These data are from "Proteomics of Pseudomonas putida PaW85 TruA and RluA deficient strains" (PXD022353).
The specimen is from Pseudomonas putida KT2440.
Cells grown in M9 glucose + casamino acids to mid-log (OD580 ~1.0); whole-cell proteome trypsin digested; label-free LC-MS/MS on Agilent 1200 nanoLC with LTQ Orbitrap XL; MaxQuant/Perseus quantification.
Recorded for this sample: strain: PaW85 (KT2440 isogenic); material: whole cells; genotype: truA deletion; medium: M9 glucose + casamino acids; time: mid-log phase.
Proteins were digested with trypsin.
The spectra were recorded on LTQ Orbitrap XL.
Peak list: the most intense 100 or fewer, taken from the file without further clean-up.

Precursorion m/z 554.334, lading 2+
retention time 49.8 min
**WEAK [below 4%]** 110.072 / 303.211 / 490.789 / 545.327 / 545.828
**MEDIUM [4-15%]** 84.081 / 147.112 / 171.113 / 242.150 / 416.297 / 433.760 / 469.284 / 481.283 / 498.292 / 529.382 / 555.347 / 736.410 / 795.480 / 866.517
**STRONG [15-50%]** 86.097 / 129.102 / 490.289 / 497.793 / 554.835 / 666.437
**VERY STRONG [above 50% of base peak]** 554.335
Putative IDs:
1) LGAAEHLIRK: 0.99
Monoisotopic mass: 1106.6560 Da
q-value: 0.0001
Source protein: Signal peptidase I (lepB, Q88MY6)
Location: 192-201
Protein's organism: Pseudomonas putida
Residues whose order the peaks leave open: none
Fragment assignments: 554.335 parent²⁺ | 554.835 parent²⁺ isotope | 497.793 y(9)²⁺ | 129.102 y(1)-H2O | 86.097 imm(L/I) | 666.437 y(5) | 171.113 b(2) | 433.760 y(7)²⁺ | 242.150 b(3) | 469.284 y(8)²⁺ | 498.292 y(9)²⁺ isotope | 795.480 y(6) | 84.081 imm(K-NH3) | 529.382 y(4) | 147.112 y(1) | 416.297 y(3) | 866.517 y(7) | 481.283 b(9)²⁺ | 545.327 parent-H2O²⁺ | 110.072 imm(H) | 545.828 parent-H2O²⁺ isotope | 303.211 y(2)